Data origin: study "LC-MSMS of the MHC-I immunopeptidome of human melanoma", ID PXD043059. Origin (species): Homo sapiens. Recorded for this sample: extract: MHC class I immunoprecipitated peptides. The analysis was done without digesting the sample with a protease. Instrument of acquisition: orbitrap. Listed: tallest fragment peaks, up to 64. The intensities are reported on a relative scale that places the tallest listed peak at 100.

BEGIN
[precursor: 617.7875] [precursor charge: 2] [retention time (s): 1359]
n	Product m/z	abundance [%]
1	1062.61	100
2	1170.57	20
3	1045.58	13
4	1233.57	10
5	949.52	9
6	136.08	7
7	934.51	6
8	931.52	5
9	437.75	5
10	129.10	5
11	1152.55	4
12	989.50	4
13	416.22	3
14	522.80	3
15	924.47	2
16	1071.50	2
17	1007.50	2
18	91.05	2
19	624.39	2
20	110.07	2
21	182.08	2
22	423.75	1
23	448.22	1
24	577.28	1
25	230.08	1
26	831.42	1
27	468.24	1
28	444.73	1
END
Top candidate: YM(+15.99)YRHKGTY - 0.90
Mods: oxidation on M2 | Share of listed intensity explained: 11% | Backbone bonds with an ion: 5 of 8 | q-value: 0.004 | Taxon: Homo sapiens | Observed mass: 1233.560 Da | Order not fixed by the main ion series: Y3-H5, G7-T8
Ions assigned: 136.08 is imm Y; 989.50 is b8-CH4SO; 924.47 is y7; 1071.50 is y8; 1007.50 is y8-CH4SO; 110.07 is imm H; 182.08 is y1; 448.22 is b6++; 831.42 is b6-CH4SO; 468.24 is y4